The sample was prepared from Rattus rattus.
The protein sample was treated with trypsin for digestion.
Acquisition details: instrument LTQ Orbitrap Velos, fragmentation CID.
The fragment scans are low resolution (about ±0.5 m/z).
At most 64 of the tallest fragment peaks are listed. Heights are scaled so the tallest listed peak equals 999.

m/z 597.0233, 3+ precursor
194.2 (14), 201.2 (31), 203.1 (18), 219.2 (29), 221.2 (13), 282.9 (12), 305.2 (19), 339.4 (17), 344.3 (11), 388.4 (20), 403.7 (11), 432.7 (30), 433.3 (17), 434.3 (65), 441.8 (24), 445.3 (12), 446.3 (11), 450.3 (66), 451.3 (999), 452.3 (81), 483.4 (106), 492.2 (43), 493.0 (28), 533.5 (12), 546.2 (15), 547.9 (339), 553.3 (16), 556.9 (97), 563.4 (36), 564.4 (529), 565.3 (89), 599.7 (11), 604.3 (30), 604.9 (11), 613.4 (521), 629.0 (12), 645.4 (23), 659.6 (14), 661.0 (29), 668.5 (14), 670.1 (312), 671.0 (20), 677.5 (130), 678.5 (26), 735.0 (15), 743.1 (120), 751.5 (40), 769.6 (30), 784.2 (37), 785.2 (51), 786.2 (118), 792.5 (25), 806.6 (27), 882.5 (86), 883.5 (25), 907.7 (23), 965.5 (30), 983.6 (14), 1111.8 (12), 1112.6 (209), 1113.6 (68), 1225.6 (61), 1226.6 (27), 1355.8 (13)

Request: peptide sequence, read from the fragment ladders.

The precursor sits at m/z 597.0233 with charge 3+, so the neutral mass is 1788.048 Da.

y ladder, starting at 19.018 for water plus a proton, read from the C-terminus:
y1 451.3: +432.3 = K(+304.21)
y2 564.4: +113.1 = L/I
y3 677.5: +113.1 = L/I
y4 806.6: +129.1 = E
y5 907.7: +101.1 = T
y(n) 1355.8: +448.1 = a gap that this step does not resolve
Spacing between the final y ion and MH+: 433.3 = E with the terminal +304.21

The b series goes from the N-terminus, and its starting value is a proton (1.007):
b1 434.3: +433.3 = E with the terminal +304.21
b(n) 769.6: +335.3 = a gap that this step does not resolve
b(n) 882.5: +112.9 = L/I
b(n) 983.6: +101.1 = T
b(n) 1112.6: +129.0 = E
b(n) 1225.6: +113.0 = L/I
Gap from the last b ion to MH+ - H2O: 545.4 = a gap consistent with K(+304.21) + L/I

Reading, N- to C-terminus: (itraq8)-E{335.3}LTELLK(itraq8) (unresolved stretches are given as masses). Mass does not tell L from I, so L stands for either.

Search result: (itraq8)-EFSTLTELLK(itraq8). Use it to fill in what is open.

335.3 Da is FST, whose residues add up to 335.148.
Calculated mass 1788.049 Da; observed 1788.048 Da.

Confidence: near certain, 99%
Assigned peaks: b5-18^2 432.7, b1 434.3, b5^2 441.8, y1 451.3, y1 isotope 452.3, b6-18^2 483.4, b7-18^2 547.9, b7^2 556.9, b2-18 563.4, y2 564.4, y2 isotope 565.3, b8^2 613.4, b9-18^2 661.0, b9^2 670.1, y3 677.5, b4-18 751.5, b4 769.6, y4 806.6, b5 882.5, b5 isotope 883.5, y5 907.7, b6-18 965.5, b6 983.6, b7 1112.6, b7 isotope 1113.6, b8 1225.6, b8 isotope 1226.6, y9 1355.8